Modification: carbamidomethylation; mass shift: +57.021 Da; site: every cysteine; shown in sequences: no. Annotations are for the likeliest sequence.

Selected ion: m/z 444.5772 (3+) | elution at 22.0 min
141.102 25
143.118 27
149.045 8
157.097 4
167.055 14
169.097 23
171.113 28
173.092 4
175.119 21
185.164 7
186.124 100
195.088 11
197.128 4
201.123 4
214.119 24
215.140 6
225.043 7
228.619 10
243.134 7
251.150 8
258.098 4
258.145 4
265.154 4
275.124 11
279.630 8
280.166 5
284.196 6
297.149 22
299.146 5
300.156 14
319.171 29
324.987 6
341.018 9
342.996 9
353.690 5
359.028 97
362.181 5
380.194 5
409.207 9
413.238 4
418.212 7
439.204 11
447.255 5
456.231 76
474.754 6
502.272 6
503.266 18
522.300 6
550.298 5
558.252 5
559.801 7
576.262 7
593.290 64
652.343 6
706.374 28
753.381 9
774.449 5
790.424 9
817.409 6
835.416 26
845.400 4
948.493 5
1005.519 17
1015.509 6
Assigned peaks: 175.119 y(1) +R, 319.171 y(3) +GS, 456.231 y(4) +H, 228.619 y(4)++, 593.290 y(5) +H, 297.149 y(5)++, 706.374 y(6) +I, 353.690 y(6)++, 835.416 y(7) +E, 418.212 y(7)++, 948.493 y(8) +L, 474.754 y(8)++, 1005.519 y(9) +G, 503.266 y(9)++, 559.801 y(10)++ +I, 214.119 b(2) +NV, 439.204 y(4)-NH3, 576.262 y(5)-NH3, 817.409 y(7)-H2O, 409.207 y(7)-H2O++, 186.124 a(2), 143.118 int. IG-CO, 171.113 int. IG, 195.088 int. HG, 215.140 int. LE-CO, 243.134 int. LE, 251.150 int. IH, 275.124 int. HH, 284.196 int. IGL, 300.156 int. GLE, 362.181 int. EIH-H2O, 380.194 int. EIH, 413.238 int. IGLE
Potential peptides:
1. NVIGLEIHHGSR (99%)
Molecular formula: C57H94N20O17
Calculated mass: 1330.7106 Da
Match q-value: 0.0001
Observed mass: 1330.710 Da

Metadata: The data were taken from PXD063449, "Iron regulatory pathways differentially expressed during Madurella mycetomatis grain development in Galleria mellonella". The sample material stems from Madurella mycetomatis. Sample conditions: strain: MM55; material: mycelia; treatment: iron limitation; time: 7 days; medium: iron-deplete yeast nitrogen base with glucose and glutamine, pH 6.5; extract: SDS lysate, FASP tryptic digest. Digest: trypsin. Instrument: Q Exactive (fragmentation by HCD).